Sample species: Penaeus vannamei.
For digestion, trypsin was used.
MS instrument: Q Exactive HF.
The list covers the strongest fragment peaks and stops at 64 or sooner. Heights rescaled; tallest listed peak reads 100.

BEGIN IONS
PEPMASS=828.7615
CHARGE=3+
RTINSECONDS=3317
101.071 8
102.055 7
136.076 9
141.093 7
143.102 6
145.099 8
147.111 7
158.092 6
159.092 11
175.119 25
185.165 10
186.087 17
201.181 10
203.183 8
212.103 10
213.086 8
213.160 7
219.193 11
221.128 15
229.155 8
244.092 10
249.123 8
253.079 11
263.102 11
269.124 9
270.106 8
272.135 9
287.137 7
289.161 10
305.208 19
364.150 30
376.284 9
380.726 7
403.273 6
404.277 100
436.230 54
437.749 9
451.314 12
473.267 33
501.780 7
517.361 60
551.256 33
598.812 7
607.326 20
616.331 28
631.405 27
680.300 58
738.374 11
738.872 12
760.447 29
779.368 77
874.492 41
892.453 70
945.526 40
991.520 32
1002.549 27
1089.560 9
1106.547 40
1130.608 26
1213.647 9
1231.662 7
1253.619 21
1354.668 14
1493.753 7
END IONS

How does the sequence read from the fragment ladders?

Converting the precursor at m/z 828.7615 (3+) to neutral mass gives 2483.263 Da.

Take water plus a proton (19.018) as the start and read the y series from the C-terminus:
y1 175.119: +156.101 = R
y2 289.161: +114.042 = N
y3 436.230: +147.069 = F
y4 551.256: +115.026 = D
y5 680.300: +129.044 = E
y6 779.368: +99.068 = V
y7 892.453: +113.085 = L/I
y8 991.520: +99.067 = V
y9 1106.547: +115.027 = D
y10 1253.619: +147.072 = F
y11 1354.668: +101.049 = T
MH+ - last y ion: 1129.60 = an open gap

b ions read from the N-terminal end; the starting point is a proton (1.007):
b1 404.277: +403.270 = V with the terminal +304.21
b2 517.361: +113.084 = L/I
b3 631.405: +114.044 = N
b4 760.447: +129.042 = E
b5 874.492: +114.045 = N
b6 945.526: +71.034 = A
b7 1002.549: +57.023 = G
b8 1130.608: +128.059 = Q
b9 1231.662: +101.054 = T
b11 1493.753: +262.091 = possibly D + F, or M + M

Assigned peptide (itraq8)-VINENAGQTFDVLVEDFNR, theoretical mass 2483.260 Da. Note that the steps do not separate L from I.

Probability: 0.99
Ions assigned: 175.119 = y1 +R, 289.161 = y2 +N, 436.230 = y3 +F, 551.256 = y4 +D, 680.300 = y5 +E, 779.368 = y6 +V, 892.453 = y7 +L, 991.520 = y8 +V, 1106.547 = y9 +D, 1253.619 = y10 +F, 1354.668 = y11 +T, 404.277 = b1 +(itraq8)-V, 517.361 = b2 +I, 631.405 = b3 +N, 760.447 = b4 +E, 874.492 = b5 +N, 945.526 = b6 +A, 1002.549 = b7 +G, 1130.608 = b8 +Q, 1231.662 = b9 +T, 1493.753 = b11 +FD, 158.092 = y1-NH3, 272.135 = y2-NH3, 1213.647 = b9-H2O, 376.284 = a1, 185.165 = int(VL-CO), 186.087 = int(NA), 213.160 = int(VL), 221.128 = int(TF-CO), 244.092 = int(NE), 249.123 = int(TF), 263.102 = int(FD), 269.124 = int(GQT-H2O), 287.137 = int(GQT), 364.150 = int(TFD), 101.071 = immonium Q, 102.055 = immonium E